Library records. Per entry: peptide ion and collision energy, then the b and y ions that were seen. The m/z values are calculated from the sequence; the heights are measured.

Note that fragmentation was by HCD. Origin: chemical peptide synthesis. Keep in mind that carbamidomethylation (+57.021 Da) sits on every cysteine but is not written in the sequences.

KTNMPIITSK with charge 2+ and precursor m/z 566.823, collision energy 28
```text
(147.113, 999) "y1"
(234.145, 539) "y2"
(335.193, 386) "y3"
(448.277, 157) "y4"
(475.233, 140) "b4"
(658.413, 707) "y6"
(685.370, 206) "b6"
(789.454, 173) "y7"
(798.454, 300) "b7"
(899.502, 163) "b8"
(903.497, 671) "y8"
(1004.544, 849) "y9"
```

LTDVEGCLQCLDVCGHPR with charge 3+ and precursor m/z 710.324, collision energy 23
```text
(175.119, 29) "y1"
(215.139, 362) "b2"
(272.172, 100) "y2"
(313.645, 12) "y5^2+"
(330.166, 232) "b3"
(363.179, 13) "y6^2+"
(409.231, 11) "y3"
(420.693, 9) "y7^2+"
(429.234, 129) "b4"
(466.252, 28) "y4"
(477.235, 23) "y8^2+"
(557.250, 26) "y9^2+"
(558.277, 105) "b5"
(621.279, 38) "y10^2+"
(626.283, 61) "y5"
(677.821, 81) "y11^2+"
(725.351, 42) "y6"
(757.837, 152) "y12^2+"
(775.329, 18) "b7"
(786.347, 617) "y13^2+"
(840.378, 61) "y7"
(850.869, 727) "y14^2+"
(888.413, 21) "b8"
(900.403, 258) "y15^2+"
(953.462, 23) "y8"
(957.916, 999) "y16^2+"
(1008.440, 308) "y17^2+"
(1113.493, 48) "y9"
(1241.551, 15) "y10"
```

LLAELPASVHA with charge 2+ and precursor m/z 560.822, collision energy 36
```text
(227.114, 999) "y2"
(227.175, 685) "b2"
(291.156, 105) "y6^2+"
(298.213, 185) "b3"
(326.182, 131) "y3"
(347.698, 22) "y7^2+"
(413.214, 161) "y4"
(427.255, 143) "b4"
(484.251, 79) "y5"
(581.304, 986) "y6"
(694.388, 207) "y7"
(823.431, 96) "y8"
(894.468, 333) "y9"
(1007.552, 37) "y10"
```

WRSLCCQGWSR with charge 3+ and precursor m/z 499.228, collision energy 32
```text
(175.119, 146) "y1"
(224.619, 9) "y3^2+"
(262.151, 227) "y2"
(272.156, 30) "b4^2+"
(317.159, 9) "y5^2+"
(343.188, 67) "b2"
(352.171, 96) "b5^2+"
(397.174, 14) "y6^2+"
(430.220, 84) "b3"
(432.186, 32) "b6^2+"
(448.230, 207) "y3"
(477.189, 18) "y7^2+"
(505.252, 999) "y4"
(524.726, 9) "b8^2+"
(543.304, 328) "b4"
(633.310, 301) "y5"
(655.298, 78) "y10^2+"
(703.334, 324) "b5"
(793.341, 211) "y6"
(863.365, 60) "b6"
(953.372, 20) "y7"
(991.424, 10) "b7"
(1048.445, 26) "b8"
```

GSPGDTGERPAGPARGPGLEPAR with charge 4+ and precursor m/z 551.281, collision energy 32
```text
(145.061, 76) "b2"
(172.108, 4) "y3^2+"
(175.119, 38) "y1"
(242.114, 3) "b3"
(299.135, 4) "b4"
(343.209, 65) "y3"
(370.208, 8) "y7^2+"
(374.212, 3) "y11^3+"
(398.719, 4) "y8^2+"
(449.249, 10) "y14^3+"
(472.251, 9) "y4"
(501.283, 34) "y15^3+"
(512.288, 5) "y10^2+"
(544.297, 12) "y16^3+"
(560.815, 9) "y11^2+"
(563.304, 127) "y17^3+"
(585.336, 3) "y5"
(589.325, 16) "y12^2+"
(596.987, 319) "y18^3+"
(624.844, 8) "y13^2+"
(635.329, 283) "y19^3+"
(642.357, 3) "y6"
(654.336, 999) "y20^3+"
(673.370, 84) "y14^2+"
(686.687, 560) "y21^3+"
(796.431, 13) "y8"
```

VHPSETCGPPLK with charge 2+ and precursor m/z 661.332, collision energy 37
```text
(147.113, 49) "y1"
(237.135, 999) "b2"
(260.197, 10) "y2"
(357.250, 85) "y3"
(454.302, 412) "y4"
(511.324, 231) "y5"
(543.268, 47) "y10^2+"
(611.798, 9) "y11^2+"
(671.354, 133) "y6"
(772.402, 132) "y7"
(868.362, 13) "b8"
(901.445, 81) "y8"
(988.477, 165) "y9"
(1085.530, 894) "y10"
```

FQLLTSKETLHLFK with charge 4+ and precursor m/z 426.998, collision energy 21
```text
(147.113, 27) "y1"
(272.666, 51) "y4^2+"
(276.134, 250) "b2"
(294.181, 29) "y2"
(368.213, 22) "y9^3+"
(379.732, 14) "y6^2+"
(389.218, 40) "b3"
(401.896, 58) "y10^3+"
(407.265, 68) "y3"
(433.575, 44) "b11^3+"
(439.591, 117) "y11^3+"
(444.253, 12) "y7^2+"
(477.285, 999) "y12^3+"
(502.302, 15) "b4"
(508.300, 112) "y8^2+"
(519.971, 152) "y13^3+"
(524.787, 13) "b9^2+"
(544.324, 44) "y4"
(551.816, 90) "y9^2+"
(581.329, 8) "b10^2+"
(602.340, 453) "y10^2+"
(603.350, 111) "b5"
(658.882, 169) "y11^2+"
(706.401, 13) "b12^2+"
(715.424, 12) "y12^2+"
(758.456, 14) "y6"
(887.499, 19) "y7"
```

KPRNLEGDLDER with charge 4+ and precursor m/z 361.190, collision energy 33
```text
(175.119, 477) "y1"
(210.098, 20) "y3^2+"
(226.155, 16) "b2"
(248.653, 18) "b4^2+"
(266.640, 8) "y4^2+"
(304.162, 999) "y2"
(304.163, 999) "b8^3+"
(305.195, 58) "b5^2+"
(369.716, 113) "b6^2+"
(382.256, 11) "b3"
(398.227, 103) "b7^2+"
(419.188, 568) "y3"
(455.741, 463) "b8^2+"
(496.299, 29) "b4"
(512.283, 15) "b9^2+"
(532.273, 27) "y4"
(609.383, 30) "b5"
(738.426, 33) "b6"
(795.447, 34) "b7"
(910.474, 102) "b8"
```

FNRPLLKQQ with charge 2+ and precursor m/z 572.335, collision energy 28
```text
(147.076, 346) "y1"
(262.119, 37) "b2"
(275.135, 242) "y2"
(403.230, 240) "y3"
(418.220, 280) "b3"
(435.271, 42) "b7^2+"
(441.780, 27) "y7^2+"
(498.801, 32) "y8^2+"
(499.301, 826) "b8^2+"
(515.273, 7) "b4"
(516.314, 60) "y4"
(628.357, 144) "b5"
(726.451, 158) "y6"
(741.441, 552) "b6"
(869.536, 999) "b7"
(882.552, 16) "y7"
(997.594, 233) "b8"
```

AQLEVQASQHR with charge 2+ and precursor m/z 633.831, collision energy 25
```text
(175.119, 168) "y1"
(200.103, 999) "b2"
(312.178, 192) "y2"
(313.187, 391) "b3"
(363.686, 11) "y6^2+"
(413.220, 48) "y7^2+"
(440.236, 108) "y3"
(442.230, 406) "b4"
(477.741, 160) "y8^2+"
(527.268, 362) "y4"
(534.283, 954) "y9^2+"
(541.298, 212) "b5"
(598.306, 657) "y5"
(598.313, 657) "y10^2+"
(669.357, 83) "b6"
(726.364, 920) "y6"
(740.394, 104) "b7"
(825.433, 703) "y7"
(827.426, 27) "b8"
(954.475, 617) "y8"
(955.484, 262) "b9"
(1067.559, 641) "y9"
(1092.543, 80) "b10"
```